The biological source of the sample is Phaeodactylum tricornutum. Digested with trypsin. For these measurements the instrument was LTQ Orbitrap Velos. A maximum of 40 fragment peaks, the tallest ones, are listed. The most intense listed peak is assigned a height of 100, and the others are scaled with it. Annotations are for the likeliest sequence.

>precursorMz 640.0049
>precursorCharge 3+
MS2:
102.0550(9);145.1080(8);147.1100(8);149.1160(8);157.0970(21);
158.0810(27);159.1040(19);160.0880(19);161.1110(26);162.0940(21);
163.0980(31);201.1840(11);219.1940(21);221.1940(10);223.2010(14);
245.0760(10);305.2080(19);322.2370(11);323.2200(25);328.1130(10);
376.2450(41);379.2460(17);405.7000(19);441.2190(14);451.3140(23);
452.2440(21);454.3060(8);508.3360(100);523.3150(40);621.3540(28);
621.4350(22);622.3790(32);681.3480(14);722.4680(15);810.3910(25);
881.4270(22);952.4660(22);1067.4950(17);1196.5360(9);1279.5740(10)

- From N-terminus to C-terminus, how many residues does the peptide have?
  Its length is 12 residues.

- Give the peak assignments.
  y2 at 508.3360, b4 at 810.3910, y1 at 451.3140, b6 at 952.4660, b5 at 881.4270, b1 at 452.2440, whole tag at 305.2080, b7 at 1067.4950, y4 at 722.4680, b3 at 681.3480, b9-H2O at 1279.5740, Imm-E at 102.0550, b8 at 1196.5360

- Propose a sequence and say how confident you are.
  (itraq8)-M(ox)TQEAADETLGK(itraq8) (99%)

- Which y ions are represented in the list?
  y1, y2 and y4.